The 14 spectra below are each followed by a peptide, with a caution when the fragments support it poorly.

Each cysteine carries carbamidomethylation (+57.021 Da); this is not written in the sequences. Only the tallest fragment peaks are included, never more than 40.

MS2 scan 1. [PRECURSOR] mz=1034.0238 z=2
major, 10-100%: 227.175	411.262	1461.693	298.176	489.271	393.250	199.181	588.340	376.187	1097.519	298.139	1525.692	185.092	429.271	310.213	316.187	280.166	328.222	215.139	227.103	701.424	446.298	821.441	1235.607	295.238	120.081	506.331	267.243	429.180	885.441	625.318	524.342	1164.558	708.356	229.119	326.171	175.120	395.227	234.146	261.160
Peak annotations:
- y3 +FTK, 395.227
- y5 +TE, 625.318
- y7 +LM(+15.99), 885.441
- y9 +PD, 1097.519
- y13, 1525.692
- b2 +LI, 227.175
- b3 +T, 328.222
- b4 +T, 429.271
- y6-CH4SO, 708.356
- y7-CH4SO, 821.441
- y10-CH4SO, 1164.558
- y13-CH4SO, 1461.693
- b3-H2O, 310.213
- b4-H2O, 411.262
- b5-H2O, 524.342
- a2, 199.181
- internal PEA, 298.139
- internal ITT-H2O, 298.176
- internal ITT, 316.187
- internal PDL, 326.171
- internal PEAM, 429.180
- imm F, 120.081
Sequence: LITTLPEAMPDLM(+15.99)TEFTK [90%]

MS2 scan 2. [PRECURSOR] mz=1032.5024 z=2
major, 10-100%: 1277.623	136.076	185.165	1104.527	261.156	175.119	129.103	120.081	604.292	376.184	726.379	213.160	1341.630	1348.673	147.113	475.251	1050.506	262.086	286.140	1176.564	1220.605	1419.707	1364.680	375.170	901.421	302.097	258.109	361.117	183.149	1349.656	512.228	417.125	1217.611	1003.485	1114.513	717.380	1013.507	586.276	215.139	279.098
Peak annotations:
- y1 +K, 147.113
- y2 +N, 261.156
- y3 +D, 376.184
- y4 +V, 475.251
- y5 +E, 604.292
- y6 +I, 717.380
- y10, 1176.564
- y11 +T, 1277.623
- b2 +LV, 213.160
- y1-H2O, 129.103
- y5-H2O, 586.276
- a2, 185.165
- internal GGMD, 361.117
Sequence: LVGGMDTLTAMEQIEVDNK [99%]

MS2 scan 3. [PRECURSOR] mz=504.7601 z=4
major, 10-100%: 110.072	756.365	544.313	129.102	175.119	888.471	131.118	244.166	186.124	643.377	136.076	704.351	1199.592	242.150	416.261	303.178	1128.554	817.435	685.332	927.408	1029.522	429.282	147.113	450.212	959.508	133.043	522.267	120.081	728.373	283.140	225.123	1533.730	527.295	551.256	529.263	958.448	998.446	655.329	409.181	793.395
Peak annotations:
- y1 +R, 175.119
- y2 +Q, 303.178
- y3 +L, 416.261
- y5 +CQ, 704.351
- y6 +L, 817.435
- y7 +A, 888.471
- y8 +A, 959.508
- y13, 1533.730
- b2 +LQ, 242.150
- b9^2, 529.263
- b10 +A, 1128.554
- b11 +A, 1199.592
- y4-NH3, 527.295
- b2-NH3, 225.123
- imm H, 110.072
- imm C(cam), 133.043
Sequence: LQLQHGENHAALCQLQR [99%]

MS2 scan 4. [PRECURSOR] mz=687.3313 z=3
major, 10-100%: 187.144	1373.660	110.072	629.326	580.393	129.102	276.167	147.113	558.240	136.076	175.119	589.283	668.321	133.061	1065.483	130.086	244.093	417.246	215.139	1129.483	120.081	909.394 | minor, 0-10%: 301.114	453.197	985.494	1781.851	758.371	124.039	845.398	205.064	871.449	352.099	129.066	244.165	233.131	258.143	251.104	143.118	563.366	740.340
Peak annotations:
- y1 +K, 147.113
- y4 +NGV, 417.246
- y6 +PD, 629.326
- y7 +E, 758.371
- y8 +L, 871.449
- y9 +N, 985.494
- b2 +TI, 215.139
- y1-H2O, 129.102
- y1-NH3, 130.086
- y17-CH4SO, 1781.851
- a2, 187.144
- a3, 244.165
- internal GM(+15.99), 205.064
- internal GM(+15.99)M(+15.99), 352.099
- imm H, 110.072
Sequence: TIGM(+15.99)M(+15.99)ITASHNLEPDNGVK [90%]

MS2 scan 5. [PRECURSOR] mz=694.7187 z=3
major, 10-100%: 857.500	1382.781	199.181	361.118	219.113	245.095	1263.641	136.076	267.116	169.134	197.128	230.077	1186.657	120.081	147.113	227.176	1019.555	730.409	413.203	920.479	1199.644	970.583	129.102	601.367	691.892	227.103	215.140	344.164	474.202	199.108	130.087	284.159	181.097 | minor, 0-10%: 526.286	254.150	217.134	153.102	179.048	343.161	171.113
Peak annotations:
- y1 +K, 147.113
- y7, 857.500
- y8 +L, 970.583
- y10 +SE, 1186.657
- y12 +PV, 1382.781
- y12^2, 691.892
- b2 +II, 227.176
- y1-H2O, 129.102
- y1-NH3, 130.087
- a2, 199.181
- internal PVS, 284.159
- internal IND, 343.161
- internal NDM, 361.118
- internal PVSE, 413.203
- internal INDM, 474.202
- internal PVSEL, 526.286
- imm F, 120.081
Sequence: IINDMIPVSELPFNVRPK [90%]

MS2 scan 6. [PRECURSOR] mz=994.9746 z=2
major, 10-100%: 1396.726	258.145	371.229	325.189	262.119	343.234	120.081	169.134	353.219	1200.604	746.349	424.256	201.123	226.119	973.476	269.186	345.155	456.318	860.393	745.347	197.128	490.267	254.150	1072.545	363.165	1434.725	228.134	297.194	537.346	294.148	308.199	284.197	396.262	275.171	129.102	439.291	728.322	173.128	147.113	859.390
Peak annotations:
- y1 +K, 147.113
- y2 +M(+15.99), 294.148
- b2 +FN, 262.119
- b3 +T, 363.165
- y1-H2O, 129.102
- y3-CH4SO, 343.234
- y12-CH4SO, 1434.725
- b3-H2O, 345.155
- imm F, 120.081
Sequence: FNTQPQVYNDFLDIM(+15.99)K [90%]

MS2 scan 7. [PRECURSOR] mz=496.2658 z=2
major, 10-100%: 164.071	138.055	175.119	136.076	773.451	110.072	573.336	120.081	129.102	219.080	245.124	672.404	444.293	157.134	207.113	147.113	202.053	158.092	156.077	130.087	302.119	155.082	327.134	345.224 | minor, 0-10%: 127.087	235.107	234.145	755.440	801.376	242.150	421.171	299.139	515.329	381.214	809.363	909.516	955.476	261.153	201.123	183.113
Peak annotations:
- y1 +R, 175.119
- y3 +AV, 345.224
- y4 +V, 444.293
- y5 +E, 573.336
- y6 +V, 672.404
- y7 +T, 773.451
- b2 +AM(+15.99), 219.080
- y1-NH3, 158.092
- y7-H2O, 755.440
- b2-CH4SO, 155.082
- b3-H2O, 302.119
Sequence: AM(+15.99)TVEVAVR [99%]

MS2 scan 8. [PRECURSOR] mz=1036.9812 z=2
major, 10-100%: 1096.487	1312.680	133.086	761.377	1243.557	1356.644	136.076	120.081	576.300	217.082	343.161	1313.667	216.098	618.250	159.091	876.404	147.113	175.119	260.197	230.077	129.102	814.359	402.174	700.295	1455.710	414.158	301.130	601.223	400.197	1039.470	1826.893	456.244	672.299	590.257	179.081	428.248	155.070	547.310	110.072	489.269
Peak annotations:
- y1 +K, 147.113
- y2 +L, 260.197
- y4 +ND, 489.269
- y5 +S, 576.300
- y7 +GQ, 761.377
- y8 +D, 876.404
- y9 +Y, 1039.470
- y10 +G, 1096.487
- y11 +F, 1243.557
- y12 +L, 1356.644
- y13 +V, 1455.710
- b2 +TD, 217.082
- b5 +TNW, 618.250
- y1-H2O, 129.102
- b4-H2O, 414.158
- b5-NH3, 601.223
- b6-NH3, 700.295
- a5, 590.257
- internal TN, 216.098
- internal ND, 230.077
- internal NW, 301.130
- internal NDL, 343.161
- internal NWV, 400.197
- internal TNW, 402.174
- imm F, 120.081
- imm Y, 136.076
- imm W, 159.091
Sequence: TDTNWVLFGYDGQSNDLK [99%]

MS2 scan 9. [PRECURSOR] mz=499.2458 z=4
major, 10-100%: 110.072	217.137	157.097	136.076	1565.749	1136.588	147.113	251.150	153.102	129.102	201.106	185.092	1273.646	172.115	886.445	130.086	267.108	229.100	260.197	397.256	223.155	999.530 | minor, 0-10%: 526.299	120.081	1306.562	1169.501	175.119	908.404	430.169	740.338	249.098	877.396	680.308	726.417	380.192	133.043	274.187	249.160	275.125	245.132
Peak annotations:
- y1 +K, 147.113
- y2 +L, 260.197
- y3 +H, 397.256
- y4 +E, 526.299
- y6 +SL, 726.417
- y7 +C, 886.445
- y8 +I, 999.530
- y9 +H, 1136.588
- y10 +H, 1273.646
- y12 +YE, 1565.749
- b2 +SP, 185.092
- y1-H2O, 129.102
- y1-NH3, 130.086
- a2, 157.097
- internal PM-CO, 201.106
- internal MI-CO, 217.137
- internal HI-CO, 223.155
- internal PM, 229.100
- internal MI, 245.132
- internal EH-H2O, 249.098
- internal HI, 251.150
- internal EH, 267.108
- internal HH, 275.125
- internal LEH, 380.192
- internal YEH, 430.169
- imm H, 110.072
- imm C(cam), 133.043
- imm Y, 136.076
Sequence: SPMIYEHHICSLEHLK [99%]

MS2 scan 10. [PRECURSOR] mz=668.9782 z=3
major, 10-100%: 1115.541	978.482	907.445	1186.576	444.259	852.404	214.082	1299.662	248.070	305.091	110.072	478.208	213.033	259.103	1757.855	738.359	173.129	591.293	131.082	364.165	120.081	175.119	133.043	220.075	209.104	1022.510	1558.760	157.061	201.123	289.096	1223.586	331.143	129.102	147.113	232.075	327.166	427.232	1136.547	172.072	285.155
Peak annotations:
- y1 +R, 175.119
- y4 +PAT, 444.259
- y8, 907.445
- y9 +A, 978.482
- y10 +H, 1115.541
- y11 +A, 1186.576
- y12 +L, 1299.662
- y14 +CV, 1558.760
- y17 +GAA, 1757.855
- b2 +SC, 248.070
- b3 +G, 305.091
- y4-NH3, 427.232
- a2, 220.075
- internal AH, 209.104
- internal AC, 232.075
- internal CGA, 289.096
- internal ACV, 331.143
- imm H, 110.072
- imm F, 120.081
- imm C(cam), 133.043
Sequence: SCGAACVLAHAGCFVPATR [99%]

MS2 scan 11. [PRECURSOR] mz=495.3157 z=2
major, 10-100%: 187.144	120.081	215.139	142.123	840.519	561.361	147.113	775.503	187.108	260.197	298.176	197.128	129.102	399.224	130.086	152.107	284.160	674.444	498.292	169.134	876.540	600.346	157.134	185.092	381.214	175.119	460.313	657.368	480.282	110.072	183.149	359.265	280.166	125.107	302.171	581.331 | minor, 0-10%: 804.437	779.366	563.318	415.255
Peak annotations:
- y1 +K, 147.113
- y2 +I, 260.197
- y3 +V, 359.265
- y4 +T, 460.313
- y5 +T, 561.361
- y6 +I, 674.444
- y8 +TT, 876.540
- b2 +LT, 215.139
- y1-H2O, 129.102
- y1-NH3, 130.086
- b2-H2O, 197.128
- b3-H2O, 298.176
- a2, 187.144
- internal TTV-H2O, 284.160
- internal TTV, 302.171
- internal ITTV, 415.255
Sequence: LTTITTVIK [55%]; alternatively LTTLTTVIK [40%]
These differ only by I and L, which have the same mass.

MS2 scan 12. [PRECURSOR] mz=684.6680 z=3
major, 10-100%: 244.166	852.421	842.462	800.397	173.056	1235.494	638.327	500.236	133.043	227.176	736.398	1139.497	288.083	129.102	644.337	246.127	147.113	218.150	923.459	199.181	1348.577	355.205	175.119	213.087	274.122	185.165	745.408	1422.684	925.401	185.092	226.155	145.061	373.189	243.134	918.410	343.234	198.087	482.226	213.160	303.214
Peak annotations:
- y1 +K, 147.113
- y2 +P, 244.166
- y3 +V, 343.234
- y7, 745.408
- y8 +P, 842.462
- b2 +DG, 173.056
- b3 +D, 288.083
- b9, 925.401
- b11 +VD, 1139.497
- y1-H2O, 129.102
- y2-H2O, 226.155
- a2, 145.061
- internal PSTVD, 500.236
- internal PTRPGE, 638.327
Sequence: DGDPTRPGEVDAPSTVDVPK [90%]

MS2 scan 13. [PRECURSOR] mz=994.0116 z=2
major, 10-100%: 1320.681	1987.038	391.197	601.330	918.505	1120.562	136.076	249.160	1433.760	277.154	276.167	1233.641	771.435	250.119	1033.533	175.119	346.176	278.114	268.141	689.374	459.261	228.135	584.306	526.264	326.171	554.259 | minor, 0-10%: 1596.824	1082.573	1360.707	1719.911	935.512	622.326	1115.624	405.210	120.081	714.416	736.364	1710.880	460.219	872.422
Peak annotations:
- y1 +R, 175.119
- y2 +T, 276.167
- y3 +E, 405.210
- y5 +PV, 601.330
- y6 +L, 714.416
- y7 +G, 771.435
- y8 +F, 918.505
- y9 +D, 1033.533
- y10 +S, 1120.562
- y11 +L, 1233.641
- y12 +S, 1320.681
- y13 +L, 1433.760
- y14 +Y, 1596.824
- y15 +N, 1710.880
- b2 +YL, 277.154
- b3 +N, 391.197
- b4 +Y, 554.259
- y5-NH3, 584.306
- b6-H2O, 736.364
- a2, 249.160
- a4, 526.264
- internal LN, 228.135
- internal NY-CO, 250.119
- internal NY, 278.114
- internal PVE, 326.171
- imm F, 120.081
- imm Y, 136.076
Sequence: YLNYLSLSDFGLPVETR [99%]

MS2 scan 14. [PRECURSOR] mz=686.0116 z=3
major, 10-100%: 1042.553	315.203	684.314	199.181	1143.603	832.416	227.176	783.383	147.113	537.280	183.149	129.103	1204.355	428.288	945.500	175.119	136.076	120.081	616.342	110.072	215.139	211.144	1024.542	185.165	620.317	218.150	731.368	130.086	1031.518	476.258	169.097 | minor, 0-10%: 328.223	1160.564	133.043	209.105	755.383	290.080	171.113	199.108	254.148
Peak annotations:
- y1 +K, 147.113
- y2 +A, 218.150
- y3 +P, 315.203
- y4 +L, 428.288
- y9, 1031.518
- y10 +E, 1160.564
- b2 +AH, 209.105
- b6, 537.280
- b7 +M(+15.99), 684.314
- b8 +V, 783.383
- y1-H2O, 129.103
- y1-NH3, 130.086
- b7-CH4SO, 620.317
- a8, 755.383
- imm H, 110.072
- imm C(cam), 133.043
Sequence: AHGGTLM(+15.99)VLECETNVLPAK [99%]

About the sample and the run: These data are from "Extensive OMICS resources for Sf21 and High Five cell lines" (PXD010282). Organisms in this study: Spodoptera frugiperda and Trichoplusia ni. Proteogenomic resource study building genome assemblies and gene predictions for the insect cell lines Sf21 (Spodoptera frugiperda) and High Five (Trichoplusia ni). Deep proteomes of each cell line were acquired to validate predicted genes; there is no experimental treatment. Cell pellets lysed by sonication in RapiGest, reduced/alkylated, TCA precipitated, LysC/trypsin digested, HLB desalted, offline high-pH RP fractionation into 10 pooled fractions; nanoLC-MS/MS DDA HCD on Orbitrap Fusion Lumos. The enzyme used for digestion was trypsin. Multiply charged fragments may be listed at their singly charged m/z, since the data were charge-deconvoluted.